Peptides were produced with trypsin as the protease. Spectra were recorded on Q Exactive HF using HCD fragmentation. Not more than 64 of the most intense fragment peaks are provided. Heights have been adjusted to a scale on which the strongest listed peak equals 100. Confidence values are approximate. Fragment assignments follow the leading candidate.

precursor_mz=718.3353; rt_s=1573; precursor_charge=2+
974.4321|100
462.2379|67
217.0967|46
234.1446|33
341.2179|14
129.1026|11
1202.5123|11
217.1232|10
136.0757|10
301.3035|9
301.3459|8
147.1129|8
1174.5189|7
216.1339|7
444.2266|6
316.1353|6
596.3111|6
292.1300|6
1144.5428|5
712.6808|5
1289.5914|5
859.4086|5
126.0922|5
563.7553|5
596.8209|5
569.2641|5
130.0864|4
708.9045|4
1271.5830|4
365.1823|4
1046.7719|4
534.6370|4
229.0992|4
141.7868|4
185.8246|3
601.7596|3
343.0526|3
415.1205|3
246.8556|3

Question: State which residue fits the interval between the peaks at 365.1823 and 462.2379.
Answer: Between the peaks lies a gap of 97.0556, matching proline (P), for which the residue mass is 97.0528.

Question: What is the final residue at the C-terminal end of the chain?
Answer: Lysine, symbol K.

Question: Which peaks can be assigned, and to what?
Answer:
m/z 974.43: b8
m/z 462.24: y4
m/z 234.14: y2
m/z 129.10: y1-H2O
m/z 1202.51: b10
m/z 136.08: imm Y
m/z 147.11: y1
m/z 216.13: y2-H2O
m/z 444.23: y4-H2O
m/z 316.14: y6-NH3++
m/z 292.13: b2
m/z 1144.54: y10
m/z 859.41: b7
m/z 569.26: internal PREAD
m/z 130.09: y1-NH3
m/z 365.18: y3
m/z 229.10: internal PM
m/z 601.76: b10++

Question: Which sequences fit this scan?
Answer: YQNPREADPMSK (confident, 99%)

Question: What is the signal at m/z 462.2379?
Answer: You are looking at y4 at m/z 462.2379, which corresponds to the last 4 residues (PMSK), charge 1+.

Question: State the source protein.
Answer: Synaptobrevin homolog YKT6 (Ykt6, Q9CQW1), residues 130 to 141.